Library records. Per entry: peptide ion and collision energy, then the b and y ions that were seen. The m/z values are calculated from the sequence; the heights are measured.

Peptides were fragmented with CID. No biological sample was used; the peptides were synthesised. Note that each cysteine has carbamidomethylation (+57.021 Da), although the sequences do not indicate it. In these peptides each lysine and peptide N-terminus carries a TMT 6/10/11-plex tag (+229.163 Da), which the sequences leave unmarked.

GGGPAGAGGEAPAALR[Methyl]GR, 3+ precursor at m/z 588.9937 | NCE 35
[201.632] 2 y3^2+, [232.140] 3 y2, [258.174] 1 y4^2+
[287.192] 2 b1, [293.693] 1 y5^2+, [329.211] 2 y6^2+
[344.213] 3 b2, [401.235] 9 b3, [402.257] 3 y3
[413.256] 100 y8^2+, [477.778] 3 y9^2+, [498.287] 6 b4
[506.288] 6 y10^2+, [515.341] 2 y4, [534.799] 7 y11^2+
[569.324] 26 b5, [570.318] 18 y12^2+, [598.828] 10 y13^2+
[626.346] 27 b6, [634.347] 3 y14^2+, [657.415] 4 y6
[697.383] 31 b7, [711.384] 4 y16^2+, [739.895] 8 y17^2+
[754.468] 38 y7, [767.420] 9 b16^2+, [795.931] 15 b17^2+
[811.426] 12 b9, [825.505] 5 y8, [940.469] 47 b10
[1011.569] 19 y10, [1068.591] 2 y11, [1363.717] 1 b15

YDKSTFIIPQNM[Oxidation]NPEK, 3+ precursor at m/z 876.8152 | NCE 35
[376.276] 7 y1, [433.263] 1 b3^2+, [505.318] 2 y2
[508.260] 4 b2, [527.303] 1 b5^2+, [553.279] 1 y7^2+
[600.837] 13 b6^2+, [602.371] 65 y3, [657.379] 38 b7^2+
[658.348] 7 y9^2+, [713.921] 100 b8^2+, [714.890] 6 y10^2+
[716.414] 7 y4, [762.447] 3 b9^2+, [788.424] 2 y11^2+
[826.477] 13 b10^2+, [838.948] 2 y12^2+, [863.449] 5 y5
[865.518] 2 b3, [883.498] 2 b11^2+, [957.016] 4 b12^2+
[977.492] 4 y6, [1014.037] 9 b13^2+, [1053.598] 1 b5
[1061.093] 2 y14^2+, [1062.564] 1 b14^2+, [1105.551] 2 y7
[1127.085] 2 b15^2+, [1200.667] 2 b6, [1202.604] 36 y8
[1313.751] 5 b7, [1315.688] 3 y9, [1426.835] 31 b8
[1428.772] 2 y10

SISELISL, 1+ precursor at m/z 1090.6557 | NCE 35
[430.286] 5 b2, [517.318] 5 b3, [646.361] 34 b4
[759.445] 77 b5, [872.529] 100 b6, [959.561] 33 b7

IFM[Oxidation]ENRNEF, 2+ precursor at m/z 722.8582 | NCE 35
[295.129] 1 y2, [340.162] 1 y5^2+, [343.254] 42 b1
[404.683] 1 y6^2+, [409.172] 6 y3, [478.201] 4 y7^2+
[490.323] 16 b2, [518.776] 20 b6^2+, [551.735] 2 y8^2+
[565.273] 10 y4, [575.797] 34 b7^2+, [637.358] 13 b3
[640.319] 100 b8^2+, [679.316] 90 y5, [766.401] 47 b4
[808.358] 9 y6, [880.444] 9 b5, [955.394] 10 y7
[1036.545] 2 b6, [1102.462] 32 y8, [1150.588] 2 b7

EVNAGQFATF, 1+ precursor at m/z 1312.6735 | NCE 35
[458.281] 11 b2, [572.324] 26 b3, [643.361] 26 b4
[700.383] 21 b5, [828.441] 79 b6, [855.400] 2 y8
[954.468] 2 y9, [975.510] 88 b7, [1046.547] 100 b8
[1147.594] 73 b9

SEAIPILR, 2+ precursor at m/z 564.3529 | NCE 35
[175.119] 16 y1, [288.203] 2 y2, [317.202] 8 b1
[341.734] 1 y6^2+, [401.287] 1 y3, [406.255] 1 y7^2+
[446.245] 24 b2, [498.340] 22 y4, [517.282] 37 b3
[611.424] 8 y5, [630.366] 100 b4, [682.461] 28 y6
[727.419] 6 b5, [811.504] 13 y7, [840.503] 41 b6
[953.587] 24 b7

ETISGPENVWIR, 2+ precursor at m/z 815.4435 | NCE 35
[288.203] 1 y2, [359.213] 33 b1, [457.248] 9 y7^2+
[460.260] 38 b2, [474.282] 11 y3, [529.275] 11 y9^2+
[573.351] 46 y4, [660.377] 39 b4, [687.394] 44 y5
[717.398] 25 b5, [913.489] 23 y7, [943.493] 33 b7
[970.510] 46 y8, [1057.542] 100 y9, [1156.605] 45 b9
[1170.627] 26 y10, [1271.674] 58 y11, [1342.684] 12 b10
[1455.768] 18 b11